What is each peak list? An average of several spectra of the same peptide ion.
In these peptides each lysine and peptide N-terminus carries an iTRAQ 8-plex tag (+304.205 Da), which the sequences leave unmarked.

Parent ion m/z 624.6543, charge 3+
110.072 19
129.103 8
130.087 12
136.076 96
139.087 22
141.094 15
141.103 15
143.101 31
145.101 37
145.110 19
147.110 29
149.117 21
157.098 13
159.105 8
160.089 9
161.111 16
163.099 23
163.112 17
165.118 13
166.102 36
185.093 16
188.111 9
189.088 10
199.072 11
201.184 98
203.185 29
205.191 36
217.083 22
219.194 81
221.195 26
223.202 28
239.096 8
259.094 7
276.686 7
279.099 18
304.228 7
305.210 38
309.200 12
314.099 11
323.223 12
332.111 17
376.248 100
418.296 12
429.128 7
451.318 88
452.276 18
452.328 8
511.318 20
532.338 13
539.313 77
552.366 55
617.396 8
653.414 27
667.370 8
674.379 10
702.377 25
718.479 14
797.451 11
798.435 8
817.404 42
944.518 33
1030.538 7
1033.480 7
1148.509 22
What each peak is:
immonium Y 136.076
y2^2 276.686
cleaved tag 305.210
DTD-18 internal 314.099
DTD internal 332.111
b1 376.248
y1 451.318
y1 M+1 452.328
a2 511.318
b2 539.313
y2 552.366
y3 653.414
a3 674.379
b3 702.377
b4 817.404
b6 1033.480
b7 1148.509
Top candidate: AYYDTDDATTK
Est. probability: 0.99
Competing matches: none
Mods: only the fixed ones
Chemical formula: C68[13C]14H126N18[15N]2O29
Calculated mass: 1870.9410 Da
Share of listed intensity explained: 41%
Backbone bonds with an ion: 9 of 10
Protein match: Protein HemX (hemX, P09127)
Location: 315-325
Residues whose order the peaks leave open: T5-D6

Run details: Taxon: Escherichia coli. The fragments were produced by HCD.